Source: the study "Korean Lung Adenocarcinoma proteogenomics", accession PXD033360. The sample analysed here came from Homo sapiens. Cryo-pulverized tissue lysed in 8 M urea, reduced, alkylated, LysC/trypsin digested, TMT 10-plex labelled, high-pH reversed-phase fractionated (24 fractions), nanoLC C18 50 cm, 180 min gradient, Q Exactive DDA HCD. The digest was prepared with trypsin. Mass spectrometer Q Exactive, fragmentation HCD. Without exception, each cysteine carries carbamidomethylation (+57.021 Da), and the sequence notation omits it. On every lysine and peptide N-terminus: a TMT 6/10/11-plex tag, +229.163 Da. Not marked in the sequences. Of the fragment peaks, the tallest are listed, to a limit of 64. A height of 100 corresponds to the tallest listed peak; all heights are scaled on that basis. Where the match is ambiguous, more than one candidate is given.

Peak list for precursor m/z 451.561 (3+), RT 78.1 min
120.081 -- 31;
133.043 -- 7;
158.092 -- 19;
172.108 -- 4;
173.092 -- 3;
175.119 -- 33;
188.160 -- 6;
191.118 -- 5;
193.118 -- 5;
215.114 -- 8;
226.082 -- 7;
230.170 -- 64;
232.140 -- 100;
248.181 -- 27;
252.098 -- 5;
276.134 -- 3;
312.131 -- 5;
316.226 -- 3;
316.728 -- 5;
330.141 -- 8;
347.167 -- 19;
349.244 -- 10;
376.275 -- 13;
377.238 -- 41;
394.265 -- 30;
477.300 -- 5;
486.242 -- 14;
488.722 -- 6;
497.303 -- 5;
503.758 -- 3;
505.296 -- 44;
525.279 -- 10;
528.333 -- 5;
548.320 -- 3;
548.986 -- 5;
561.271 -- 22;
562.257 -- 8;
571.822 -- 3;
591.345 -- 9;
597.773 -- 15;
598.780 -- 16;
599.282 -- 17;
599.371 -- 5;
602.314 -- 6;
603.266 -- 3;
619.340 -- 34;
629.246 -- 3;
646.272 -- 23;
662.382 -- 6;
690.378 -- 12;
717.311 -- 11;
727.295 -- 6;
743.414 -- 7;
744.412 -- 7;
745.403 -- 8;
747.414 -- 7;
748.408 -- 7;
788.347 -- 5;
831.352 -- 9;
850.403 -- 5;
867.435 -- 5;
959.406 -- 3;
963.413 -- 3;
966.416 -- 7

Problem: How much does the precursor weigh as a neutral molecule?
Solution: A neutral mass of 1351.661 Da follows from (m/z − 1.00728) × 3.

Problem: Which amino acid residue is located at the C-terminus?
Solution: R (arginine).

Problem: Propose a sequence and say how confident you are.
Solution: FQNACRDGR (prob. 0.99)

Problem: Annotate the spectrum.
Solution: 232.140: y2 | 230.170: tag ion | 505.296: b2 | 377.238: b1 | 619.340: b3 | 175.119: y1 | 120.081: imm F | 646.272: y5-17 | 561.271: b7^2 | 347.167: y3 | 158.092: y1-17 | 486.242: y4-17 | 690.378: b4 | 717.311: y6-17 | 349.244: a1 | 591.345: a3 | 831.352: y7-17 | 330.141: y3-17 | 215.114: y2-17 | 133.043: imm C(cam) | 602.314: b3-17 | 488.722: y8^2 | 662.382: a4 | 477.300: a2 | 850.403: b5 | 503.758: b6^2 | 959.406: y8-17